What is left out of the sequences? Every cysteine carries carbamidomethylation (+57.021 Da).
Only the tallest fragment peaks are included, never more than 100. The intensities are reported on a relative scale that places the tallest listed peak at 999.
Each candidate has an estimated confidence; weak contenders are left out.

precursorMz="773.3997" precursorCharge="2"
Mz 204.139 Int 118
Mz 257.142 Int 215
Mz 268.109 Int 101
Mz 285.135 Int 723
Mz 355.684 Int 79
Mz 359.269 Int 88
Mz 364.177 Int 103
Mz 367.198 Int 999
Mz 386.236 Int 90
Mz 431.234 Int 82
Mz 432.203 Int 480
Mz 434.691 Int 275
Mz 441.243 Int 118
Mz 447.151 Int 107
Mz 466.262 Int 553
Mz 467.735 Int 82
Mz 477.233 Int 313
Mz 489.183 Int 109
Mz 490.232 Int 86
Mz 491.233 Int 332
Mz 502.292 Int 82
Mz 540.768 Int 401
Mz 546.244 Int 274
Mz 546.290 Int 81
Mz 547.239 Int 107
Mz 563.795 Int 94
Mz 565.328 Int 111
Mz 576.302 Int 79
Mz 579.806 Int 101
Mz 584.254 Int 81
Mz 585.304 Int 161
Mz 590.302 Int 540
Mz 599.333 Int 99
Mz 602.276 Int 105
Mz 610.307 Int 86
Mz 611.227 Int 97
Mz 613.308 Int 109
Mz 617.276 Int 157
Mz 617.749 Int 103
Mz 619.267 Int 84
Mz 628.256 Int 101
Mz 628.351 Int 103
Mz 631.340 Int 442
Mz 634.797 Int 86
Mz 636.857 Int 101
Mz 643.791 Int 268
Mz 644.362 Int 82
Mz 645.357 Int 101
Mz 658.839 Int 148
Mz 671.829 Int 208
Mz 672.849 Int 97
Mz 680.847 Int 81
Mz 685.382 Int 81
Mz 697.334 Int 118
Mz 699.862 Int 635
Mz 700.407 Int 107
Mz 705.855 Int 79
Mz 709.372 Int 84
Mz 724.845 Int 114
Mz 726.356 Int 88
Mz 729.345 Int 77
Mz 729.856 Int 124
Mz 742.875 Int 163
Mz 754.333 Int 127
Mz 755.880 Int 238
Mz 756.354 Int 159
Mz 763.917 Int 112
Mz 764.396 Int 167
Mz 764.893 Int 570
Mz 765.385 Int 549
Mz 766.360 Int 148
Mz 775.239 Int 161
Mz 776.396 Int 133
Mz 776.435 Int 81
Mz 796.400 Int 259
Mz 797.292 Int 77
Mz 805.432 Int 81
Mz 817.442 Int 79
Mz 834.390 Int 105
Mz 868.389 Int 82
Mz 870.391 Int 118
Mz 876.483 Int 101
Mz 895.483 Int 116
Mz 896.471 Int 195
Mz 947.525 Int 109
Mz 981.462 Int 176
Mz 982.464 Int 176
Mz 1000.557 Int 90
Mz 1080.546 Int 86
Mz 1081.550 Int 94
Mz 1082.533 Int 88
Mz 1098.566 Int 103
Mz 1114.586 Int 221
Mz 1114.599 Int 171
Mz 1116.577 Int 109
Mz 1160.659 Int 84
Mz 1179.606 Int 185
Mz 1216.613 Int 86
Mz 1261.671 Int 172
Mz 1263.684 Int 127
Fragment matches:
- 367.198: y3 +YGK
- 466.262: y4 +V
- 565.328: y5 +V
- 1000.557: y9
- 1114.599: y10 +N
- 1261.671: y11 +F
- 631.340: y11(2+)
- 699.862: y12(2+) +H
- 285.135: b2 +FH
- 432.203: b3 +F
- 546.244: b4 +N
- 617.276: b5 +A
- 754.333: b6 +H
- 868.389: b7 +N
- 434.691: b7(2+)
- 981.462: b8 +L
- 491.233: b8(2+)
- 1080.546: b9 +V
- 540.768: b9(2+)
- 1179.606: b10 +V
- 590.302: b10(2+)
- 671.829: b11(2+) +Y
- 257.142: a2
- 764.396: p-H2O(2+)
- 764.893: p-NH3(2+)
- 982.464: b8 M+1
- 1081.550: b9 M+1
Peptide call: FHFNAHNLVVYGK
How sure: confident
PTMs: none | Chemical formula: C74H104N20O17 | Monoisotopic mass: 1544.7888 Da | Error: -2.6 ppm | Neutral mass: 1544.785 Da | Stretches of unproven order: G12-K13

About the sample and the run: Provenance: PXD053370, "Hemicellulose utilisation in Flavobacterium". The specimen is from Flavobacterium sp. F52. Sample conditions: material: whole cells; medium: minimal A medium with glucose. Proteins were cut into peptides with trypsin. Source instrument: Orbitrap Fusion.